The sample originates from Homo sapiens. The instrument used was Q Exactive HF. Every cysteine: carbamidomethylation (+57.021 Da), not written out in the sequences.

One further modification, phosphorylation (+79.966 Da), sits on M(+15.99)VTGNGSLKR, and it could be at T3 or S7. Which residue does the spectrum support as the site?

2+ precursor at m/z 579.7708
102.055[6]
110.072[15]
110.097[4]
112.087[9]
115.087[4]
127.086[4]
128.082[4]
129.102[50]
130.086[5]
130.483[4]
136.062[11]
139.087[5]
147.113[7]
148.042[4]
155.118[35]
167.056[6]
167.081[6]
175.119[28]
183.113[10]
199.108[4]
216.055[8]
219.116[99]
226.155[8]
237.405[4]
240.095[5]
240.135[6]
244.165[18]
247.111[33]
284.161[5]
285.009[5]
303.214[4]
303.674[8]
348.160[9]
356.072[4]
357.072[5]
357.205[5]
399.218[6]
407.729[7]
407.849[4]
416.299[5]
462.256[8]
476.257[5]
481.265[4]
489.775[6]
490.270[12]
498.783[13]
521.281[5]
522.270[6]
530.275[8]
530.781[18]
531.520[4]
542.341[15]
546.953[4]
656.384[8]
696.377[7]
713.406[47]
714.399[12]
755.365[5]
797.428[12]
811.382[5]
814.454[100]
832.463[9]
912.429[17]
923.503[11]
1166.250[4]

The ion evidence from b3 at 348.160 and y7 at 811.382 matches a modified S7 and not a modification on T3. The modification is assigned to S7: M(+15.99)VTGNGS(+79.97)LKR.

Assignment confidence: almost certain, 99%
Fragment annotation: 112.087 immonium R-NH3, 175.119 y1, 183.113 b2-CH4SO, 219.116 a2, 247.111 b2, 284.161 b3-CH4SO, 303.214 y2, 348.160 b3, 357.205 y7-H3PO4^2+, 407.729 y8-H3PO4^2+, 416.299 y3, 530.781 precursor-H3PO4^2+, 542.341 y5-H3PO4, 656.384 y6-H3PO4, 713.406 y7-H3PO4, 714.399 y7-H3PO4 13C, 811.382 y7, 814.454 y8-H3PO4, 912.429 y8